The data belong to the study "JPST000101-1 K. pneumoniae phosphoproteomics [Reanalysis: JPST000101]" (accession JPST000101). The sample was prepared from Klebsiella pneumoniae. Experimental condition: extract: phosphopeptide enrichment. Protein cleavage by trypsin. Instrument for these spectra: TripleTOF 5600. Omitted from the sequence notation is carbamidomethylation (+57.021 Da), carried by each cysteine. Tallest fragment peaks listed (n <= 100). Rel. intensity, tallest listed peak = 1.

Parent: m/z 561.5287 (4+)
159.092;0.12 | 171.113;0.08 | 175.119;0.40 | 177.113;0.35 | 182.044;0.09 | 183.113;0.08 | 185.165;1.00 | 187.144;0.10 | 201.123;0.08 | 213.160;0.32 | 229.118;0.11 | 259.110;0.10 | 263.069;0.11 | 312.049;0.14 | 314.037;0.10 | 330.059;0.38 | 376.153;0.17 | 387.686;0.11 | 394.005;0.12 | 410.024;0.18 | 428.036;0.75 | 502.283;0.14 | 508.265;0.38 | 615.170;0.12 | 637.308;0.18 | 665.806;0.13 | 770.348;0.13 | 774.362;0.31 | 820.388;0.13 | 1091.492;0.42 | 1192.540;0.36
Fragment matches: y(1) (175.119), y(3) (508.265), y(4) (637.308), y(5) (774.362), y(5) 2+ (387.686), y(8) (1091.492), y(9) (1192.540), b(2) (213.160), y(12)-NH3 2+ (770.348), a(2) (185.165), int LD-CO (201.123), int LD (229.118), int DM(ox) (263.069), int LDM(ox) (376.153), imm(W) (159.092)
Likeliest peptide: IVLDM(ox)VLNHTSTEHEWFR
Probability correct: 0.90
Formula: C100H151N27O30S | Mass error: +0.7 ppm | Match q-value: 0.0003 | Observed mass: 2242.086 Da | Order taken from the database: I1-V2, L3-H9, S11-E13, W16-F17